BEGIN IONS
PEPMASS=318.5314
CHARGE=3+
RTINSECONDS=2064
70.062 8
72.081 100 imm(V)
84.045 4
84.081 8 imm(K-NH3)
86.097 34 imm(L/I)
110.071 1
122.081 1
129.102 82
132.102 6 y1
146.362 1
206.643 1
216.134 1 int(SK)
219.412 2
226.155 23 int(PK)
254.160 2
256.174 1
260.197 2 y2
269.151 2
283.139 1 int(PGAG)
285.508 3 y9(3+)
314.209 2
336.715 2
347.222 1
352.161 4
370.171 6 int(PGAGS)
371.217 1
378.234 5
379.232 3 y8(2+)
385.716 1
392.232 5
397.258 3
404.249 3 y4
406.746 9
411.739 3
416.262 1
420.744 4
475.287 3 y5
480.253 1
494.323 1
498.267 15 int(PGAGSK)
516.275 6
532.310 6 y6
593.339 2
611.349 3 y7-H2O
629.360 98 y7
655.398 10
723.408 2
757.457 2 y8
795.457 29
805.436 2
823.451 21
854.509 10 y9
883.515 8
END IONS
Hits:
1. VPKPGAGSKL (99%)
Precursor mass error: +1.9 ppm
Share of listed intensity explained: 59%
Cleavages seen: 8 of 9
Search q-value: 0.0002
From protein: Retinoic acid-induced protein 1 (RAI1, Q7Z5J4)
Location: 1205-1214

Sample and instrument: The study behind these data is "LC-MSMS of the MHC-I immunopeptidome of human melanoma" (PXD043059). In terms of species, the sample is from Homo sapiens. Recorded for this sample: extract: MHC class I immunoprecipitated peptides. A protease was not used on the sample before the peptides were measured. Instrument | orbitrap.